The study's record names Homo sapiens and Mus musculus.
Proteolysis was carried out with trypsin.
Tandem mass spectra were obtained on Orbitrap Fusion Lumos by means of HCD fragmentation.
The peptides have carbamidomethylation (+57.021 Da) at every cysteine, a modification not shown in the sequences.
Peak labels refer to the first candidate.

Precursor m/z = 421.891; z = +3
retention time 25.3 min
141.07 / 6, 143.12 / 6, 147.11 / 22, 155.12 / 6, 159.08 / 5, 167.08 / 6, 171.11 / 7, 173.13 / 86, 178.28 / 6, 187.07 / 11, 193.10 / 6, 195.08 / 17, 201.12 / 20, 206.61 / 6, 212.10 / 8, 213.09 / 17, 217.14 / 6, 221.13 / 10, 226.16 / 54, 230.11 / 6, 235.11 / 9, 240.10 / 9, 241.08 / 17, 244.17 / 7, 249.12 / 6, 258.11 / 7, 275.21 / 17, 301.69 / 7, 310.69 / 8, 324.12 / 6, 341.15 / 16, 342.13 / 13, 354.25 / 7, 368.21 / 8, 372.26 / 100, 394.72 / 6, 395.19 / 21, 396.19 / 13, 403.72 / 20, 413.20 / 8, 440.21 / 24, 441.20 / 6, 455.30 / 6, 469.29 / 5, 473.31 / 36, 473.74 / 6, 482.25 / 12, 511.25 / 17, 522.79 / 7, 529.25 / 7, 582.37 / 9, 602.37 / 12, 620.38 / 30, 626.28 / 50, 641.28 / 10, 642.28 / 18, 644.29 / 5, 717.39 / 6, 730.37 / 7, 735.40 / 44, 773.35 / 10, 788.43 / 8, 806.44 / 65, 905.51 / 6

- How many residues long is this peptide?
  A total of 11 residues.

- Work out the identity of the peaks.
  147.11 y1 +K, 275.21 y2 +K, 372.26 y3 +P, 473.31 y4 +T, 620.38 y5 +F, 310.69 y5²⁺, 735.40 y6 +D, 368.21 y6²⁺, 806.44 y7 +A, 403.72 y7²⁺, 905.51 y8 +V, 258.11 b2 +QE, 644.29 b6, 354.25 y3-H2O, 455.30 y4-H2O, 602.37 y5-H2O, 301.69 y5-H2O²⁺, 717.39 y6-H2O, 788.43 y7-H2O, 394.72 y7-H2O²⁺, 240.10 b2-H2O, 241.08 b2-NH3, 341.15 b3-H2O, 342.13 b3-NH3, 440.21 b4-H2O, 441.20 b4-NH3, 511.25 b5-H2O, 626.28 b6-H2O, 773.35 b7-H2O, 230.11 a2, 143.12 internal-VA-CO, 159.08 internal-AD-CO, 171.11 internal-VA, 173.13 internal-TV-CO, 187.07 internal-AD, 201.12 internal-TV, 221.13 internal-FT-CO, 226.16 internal-PK, 249.12 internal-FT

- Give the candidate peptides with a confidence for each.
  QETVADFTPKK
Posterior probability: 0.99
Competing matches: none in contention

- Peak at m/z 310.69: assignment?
  The peak at m/z 310.69 belongs to y5²⁺, i.e. the last 5 residues (FTPKK), charge 2+.

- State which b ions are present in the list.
  b2 and b6.